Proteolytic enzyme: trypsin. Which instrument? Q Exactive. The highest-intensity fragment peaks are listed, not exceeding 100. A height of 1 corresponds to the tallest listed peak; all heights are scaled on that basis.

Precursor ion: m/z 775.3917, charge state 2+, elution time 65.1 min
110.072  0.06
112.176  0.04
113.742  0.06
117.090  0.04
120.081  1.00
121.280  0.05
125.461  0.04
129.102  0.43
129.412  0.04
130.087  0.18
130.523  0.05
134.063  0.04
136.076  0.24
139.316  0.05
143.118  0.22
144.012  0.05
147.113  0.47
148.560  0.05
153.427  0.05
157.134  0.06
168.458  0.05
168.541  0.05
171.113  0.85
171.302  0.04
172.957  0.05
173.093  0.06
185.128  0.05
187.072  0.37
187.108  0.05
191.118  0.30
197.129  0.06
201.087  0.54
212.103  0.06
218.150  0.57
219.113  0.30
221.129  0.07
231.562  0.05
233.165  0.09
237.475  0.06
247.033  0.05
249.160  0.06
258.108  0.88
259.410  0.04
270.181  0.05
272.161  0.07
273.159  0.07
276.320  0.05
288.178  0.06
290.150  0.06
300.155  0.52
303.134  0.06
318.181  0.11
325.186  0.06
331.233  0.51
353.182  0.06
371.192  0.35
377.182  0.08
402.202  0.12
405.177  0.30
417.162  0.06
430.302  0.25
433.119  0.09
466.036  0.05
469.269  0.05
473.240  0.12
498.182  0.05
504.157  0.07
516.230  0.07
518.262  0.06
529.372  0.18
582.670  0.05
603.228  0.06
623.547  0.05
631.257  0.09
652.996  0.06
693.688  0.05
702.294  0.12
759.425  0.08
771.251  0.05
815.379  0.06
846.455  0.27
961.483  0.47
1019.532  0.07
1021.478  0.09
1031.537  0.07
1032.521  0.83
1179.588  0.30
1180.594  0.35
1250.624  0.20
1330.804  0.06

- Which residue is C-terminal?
  K (lysine).

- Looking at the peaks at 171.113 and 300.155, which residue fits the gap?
  For a gap of 129.042, the match is glutamate (E), with residue mass 129.043.

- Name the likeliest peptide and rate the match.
  LGEAFAN[Deamidated]SDDVVIAK
Estimated probability: 0.99

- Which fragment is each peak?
  120.081  imm. F
258.108  internal GEA
171.113  b2
1032.521  y10
218.150  y2
201.087  internal EA
300.155  b3
331.233  y3
961.483  y9
147.113  y1
129.102  y1-H2O
187.072  internal GE
1180.594  y11 13C
371.192  b4
1179.588  y11
191.118  internal AF-CO
405.177  internal GEAF
219.113  internal AF
846.455  y8
430.302  y4
143.118  a2
1250.624  y12
529.372  y5
130.087  y1-NH3
433.119  internal N[Deamidated]SDD
759.425  y7
272.161  a3
518.262  b5
290.150  internal AFA
157.134  internal IA-CO
417.162  internal SDDV
173.093  internal EA-CO
353.182  b4-H2O
185.128  internal IA

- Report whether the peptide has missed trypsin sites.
  None.

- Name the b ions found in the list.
  b2, b3, b4 and b5.